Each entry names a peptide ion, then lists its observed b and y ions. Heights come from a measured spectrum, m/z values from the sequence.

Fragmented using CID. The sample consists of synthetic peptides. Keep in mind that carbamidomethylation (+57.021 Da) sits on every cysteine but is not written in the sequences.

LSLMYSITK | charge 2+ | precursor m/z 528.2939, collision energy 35
201.123;2136 <b2+>
248.160;529 <y2+>
306.174;65 <y5++>
314.207;1240 <b3+>
361.245;362 <y3+>
428.236;3079 <y7++>
445.248;1678 <b4+>
448.277;1840 <y4+>
471.752;421 <y8++>
608.311;701 <b5+>
611.340;6226 <y5+>
695.343;202 <b6+>
742.380;6621 <y6+>
808.427;432 <b7+>
855.464;10000 <y7+>
909.475;311 <b8+>
942.496;2634 <y8+>

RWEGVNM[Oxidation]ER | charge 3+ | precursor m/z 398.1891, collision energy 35
172.097;93 <b2++>
175.119;666 <y1+>
226.102;302 <y3++>
236.619;304 <b3++>
265.130;590 <b4++>
283.124;9404 <y4++>
304.162;1455 <y2+>
314.664;5420 <b5++>
332.658;1001 <y5++>
343.188;475 <b2+>
361.169;886 <y6++>
371.685;1331 <b6++>
445.203;1837 <b7++>
451.197;1726 <y3+>
472.230;5688 <b3+>
509.724;508 <b8++>
529.252;7065 <b4+>
565.240;10000 <y4+>
628.320;3750 <b5+>
664.308;130 <y5+>
721.330;174 <y6+>
742.363;185 <b6+>
850.372;9 <y7+>

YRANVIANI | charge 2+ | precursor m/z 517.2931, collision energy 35
246.145;4072 <y2+>
253.130;16 <b4++>
302.664;15 <b5++>
317.182;3799 <y3+>
320.172;561 <b2+>
359.206;978 <b6++>
391.209;112 <b3+>
394.724;922 <b7++>
430.266;3647 <y4+>
451.746;7354 <b8++>
505.252;815 <b4+>
529.334;603 <y5+>
604.320;5107 <b5+>
643.377;88 <y6+>
714.414;492 <y7+>
717.404;10000 <b6+>
788.441;9756 <b7+>
870.516;15 <y8+>
902.484;3125 <b8+>

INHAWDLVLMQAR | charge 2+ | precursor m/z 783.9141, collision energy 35
228.134;42 <b2+>
246.156;199 <y2+>
359.207;1039 <y6++>
365.193;1104 <b3+>
369.172;66 <b6++>
374.215;1288 <y3+>
436.230;1779 <b4+>
473.263;430 <y8++>
475.248;128 <b8++>
505.255;2441 <y4+>
566.303;62 <y9++>
597.310;84 <b10++>
618.339;3774 <y5+>
622.310;1875 <b5+>
661.340;902 <b11++>
670.351;10000 <y11++>
696.858;215 <b12++>
717.408;3042 <y6+>
727.372;1300 <y12++>
737.337;2214 <b6+>
830.492;3159 <y7+>
850.421;1598 <b7+>
945.519;4771 <y8+>
949.489;2474 <b8+>
1062.573;2056 <b9+>
1131.598;8838 <y9+>
1193.614;1017 <b10+>
1202.635;4104 <y10+>
1321.672;545 <b11+>
1339.694;437 <y11+>
1392.709;684 <b12+>
1453.737;75 <y12+>

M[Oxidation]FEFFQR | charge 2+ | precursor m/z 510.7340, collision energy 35
175.119;1159 <y1+>
295.111;4346 <b2+>
299.161;20 <y4++>
303.178;1990 <y2+>
363.682;44 <y5++>
424.154;4871 <b3+>
437.216;70 <y6++>
450.246;4485 <y3+>
571.222;1454 <b4+>
597.314;8901 <y4+>
718.291;687 <b5+>
726.357;10000 <y5+>
846.349;752 <b6+>
873.425;1100 <y6+>

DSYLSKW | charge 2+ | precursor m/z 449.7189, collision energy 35
203.066;2617 <b2+>
205.097;5996 <y1+>
267.158;90 <y4++>
333.192;1276 <y2+>
366.130;3770 <b3+>
392.205;330 <y6++>
420.224;8359 <y3+>
479.214;4602 <b4+>
533.308;10000 <y4+>
566.246;2542 <b5+>
694.341;7246 <b6+>
696.372;7593 <y5+>
783.404;21 <y6+>

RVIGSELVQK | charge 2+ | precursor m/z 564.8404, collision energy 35
256.177;108 <b2+>
257.161;1447 <b5++>
275.171;1287 <y2+>
321.682;65 <b6++>
352.203;19 <y6++>
369.261;368 <b3+>
374.240;901 <y3+>
378.224;364 <b7++>
380.714;7 <y7++>
426.282;128 <b4+>
427.758;258 <b8++>
437.256;19 <y8++>
487.324;1888 <y4+>
491.788;98 <b9++>
513.314;283 <b5+>
616.366;146 <y5+>
642.357;4116 <b6+>
703.398;70 <y6+>
755.441;5278 <b7+>
760.420;328 <y7+>
854.509;10000 <b8+>
873.504;234 <y8+>
972.572;433 <y9+>
982.568;4333 <b9+>

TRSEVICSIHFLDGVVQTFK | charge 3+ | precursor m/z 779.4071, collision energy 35
258.156;170 <b2+>
262.147;179 <y4++>
287.153;65 <b5++>
294.181;449 <y2+>
343.695;136 <b6++>
345.188;103 <b3+>
361.216;149 <y6++>
395.229;947 <y3+>
423.711;160 <b7++>
447.240;94 <y8++>
467.227;456 <b8++>
474.231;546 <b4+>
523.287;1029 <y4+>
573.299;625 <b5+>
577.316;482 <y10++>
592.298;10000 <b10++>
622.356;1726 <y5+>
645.846;4695 <y11++>
665.832;6821 <b11++>
686.383;2240 <b6+>
702.388;743 <y12++>
721.424;726 <y6+>
722.374;4082 <b12++>
808.398;2389 <b14++>
846.414;673 <b7+>
857.933;4314 <b15++>
882.461;140 <y15++>
893.473;4253 <y8+>
907.467;3572 <b16++>
931.995;757 <y16++>
933.446;1599 <b8+>
971.496;2183 <b17++>
996.517;298 <y17++>
1006.557;5835 <y9+>
1022.020;645 <b18++>
1040.033;1388 <y18++>
1046.530;8198 <b9+>
1118.083;99 <y19++>
1153.625;5674 <y10+>
1183.589;682 <b10+>
1290.684;1453 <y11+>
1330.657;65 <b11+>
1403.768;57 <y12+>
1443.741;77 <b12+>
1490.800;91 <y13+>
1558.768;85 <b13+>
1615.790;28 <b14+>
1650.831;18 <y14+>
1714.858;58 <b15+>
1813.927;26 <b16+>

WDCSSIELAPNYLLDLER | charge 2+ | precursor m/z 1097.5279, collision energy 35
417.246;244 <y3+>
462.144;88 <b3+>
532.273;386 <y4+>
549.176;121 <b4+>
602.322;7 <y10++>
636.208;66 <b5+>
645.357;359 <y5+>
723.385;21 <y12++>
749.292;351 <b6+>
758.441;462 <y6+>
823.443;25 <y14++>
866.959;124 <y15++>
878.335;470 <b7+>
921.504;192 <y7+>
946.975;279 <y16++>
991.419;1171 <b8+>
1035.547;298 <y8+>
1062.456;3108 <b9+>
1132.600;10000 <y9+>
1159.509;65 <b10+>
1203.637;5166 <y10+>
1273.552;127 <b11+>
1316.721;1671 <y11+>
1436.615;144 <b12+>
1445.763;2310 <y12+>
1549.699;111 <b13+>
1558.848;301 <y13+>
1645.880;340 <y14+>
1662.783;234 <b14+>
1732.912;208 <y15+>
1777.810;158 <b15+>
1890.894;81 <b16+>

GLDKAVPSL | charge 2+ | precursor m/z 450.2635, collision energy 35
132.102;108 <y1+>
171.113;189 <b2+>
207.621;2 <b4++>
219.134;201 <y2+>
243.140;21 <b5++>
286.140;41 <b3+>
316.187;8076 <y3+>
341.200;212 <b7++>
365.211;22 <y7++>
384.716;722 <b8++>
414.235;166 <b4+>
415.255;378 <y4+>
421.753;114 <y8++>
485.272;290 <b5+>
486.292;122 <y5+>
584.340;10000 <b6+>
614.387;78 <y6+>
681.393;191 <b7+>
729.414;644 <y7+>
768.425;821 <b8+>

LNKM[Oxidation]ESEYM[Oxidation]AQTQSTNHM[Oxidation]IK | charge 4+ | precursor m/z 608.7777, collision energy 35
182.102;10 <y4+++>
204.120;74 <y3++>
220.116;22 <y5+++>
228.134;512 <b2+>
252.136;116 <b4++>
260.197;101 <y2+>
329.671;159 <y5++>
356.229;96 <b3+>
359.178;140 <y9+++>
360.173;321 <b6++>
380.195;360 <y6++>
401.864;434 <y10+++>
407.232;466 <y3+>
423.711;634 <y7++>
424.695;1116 <b7++>
425.543;564 <y11+++>
474.555;1755 <y12+++>
487.740;819 <y8++>
503.265;675 <b4+>
506.226;1605 <b8++>
528.910;6323 <y13+++>
538.264;2451 <y9++>
544.291;1505 <y4+>
571.924;1456 <y14+++>
579.744;2191 <b9++>
602.293;1490 <y10++>
615.263;166 <b10++>
632.307;648 <b5+>
637.812;10000 <y11++>
658.334;585 <y5+>
679.292;1738 <b11++>
711.329;8267 <y12++>
719.339;707 <b6+>
729.816;994 <b12++>
759.382;590 <y6+>
762.666;718 <b19+++>
792.861;6724 <y13++>
793.845;1812 <b13++>
837.361;144 <b14++>
846.414;671 <y7+>
848.382;2123 <b7+>
857.382;1710 <y14++>
887.885;133 <b15++>
900.898;963 <y15++>
944.906;187 <b16++>
965.419;84 <y16++>
974.472;424 <y8+>
1011.445;493 <b8+>
1013.436;248 <b17++>
1038.937;149 <y17++>
1075.520;232 <y9+>
1102.985;22 <y18++>
1160.006;25 <y19++>
1229.518;25 <b10+>
1274.616;9 <y11+>
1357.576;7 <b11+>

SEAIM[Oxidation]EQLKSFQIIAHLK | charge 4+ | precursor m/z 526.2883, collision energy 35
199.132;462 <y3++>
217.082;7329 <b2+>
232.159;23 <y6+++>
260.197;259 <y2+>
274.845;57 <y7+++>
288.119;2019 <b3+>
291.192;797 <y5++>
347.734;650 <y6++>
352.878;56 <y9+++>
395.577;187 <y10+++>
397.256;489 <y3+>
401.203;607 <b4+>
411.763;206 <y7++>
433.271;314 <y11+++>
468.293;3291 <y4+>
485.298;108 <y8++>
548.238;390 <b5+>
567.279;74 <b10++>
567.983;8242 <y14+++>
581.377;4265 <y5+>
592.861;615 <y10++>
605.678;10000 <y15+++>
614.985;571 <b16+++>
640.813;667 <b11++>
649.403;1837 <y11++>
672.371;1606 <y17+++>
677.281;146 <b6+>
694.461;2239 <y6+>
704.842;2869 <b12++>
713.432;414 <y12++>
761.385;1569 <b13++>
777.954;1605 <y13++>
805.340;196 <b7+>
817.927;27 <b14++>
822.520;349 <y7+>
851.471;1873 <y14++>
853.445;9 <b15++>
918.424;249 <b8+>
969.588;77 <y8+>
1046.519;111 <b9+>
1056.620;33 <y9+>
1133.551;91 <b10+>
1280.619;179 <b11+>

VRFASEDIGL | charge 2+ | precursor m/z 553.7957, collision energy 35
189.123;2935 <y2+>
256.177;376 <b2+>
302.207;530 <y3+>
403.196;323 <b7++>
403.245;323 <b3+>
417.234;468 <y4+>
459.738;2563 <b8++>
474.282;2532 <b4+>
488.248;4912 <b9++>
546.277;132 <y5+>
561.314;180 <b5+>
633.309;753 <y6+>
690.357;935 <b6+>
805.384;2153 <b7+>
851.415;746 <y8+>
918.468;10000 <b8+>
975.489;2393 <b9+>
1007.516;12 <y9+>

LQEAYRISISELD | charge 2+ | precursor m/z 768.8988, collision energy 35
242.150;300 <b2+>
247.129;876 <y2+>
371.193;539 <b3+>
376.171;216 <y3+>
381.201;70 <b6++>
442.230;398 <b4+>
463.203;1738 <y4+>
481.259;179 <b8++>
548.288;261 <y9++>
576.288;1045 <y5+>
581.317;1178 <b10++>
605.293;800 <b5+>
645.838;6201 <b11++>
648.328;448 <y11++>
663.320;2030 <y6+>
702.380;10000 <b12++>
761.394;730 <b6+>
776.404;254 <y7+>
874.478;2427 <b7+>
932.505;1108 <y8+>
961.510;1511 <b8+>
1074.594;7129 <b9+>
1095.568;990 <y9+>
1161.626;823 <b10+>
1166.605;566 <y10+>
1290.669;1835 <b11+>
1295.648;1223 <y11+>
1423.706;46 <y12+>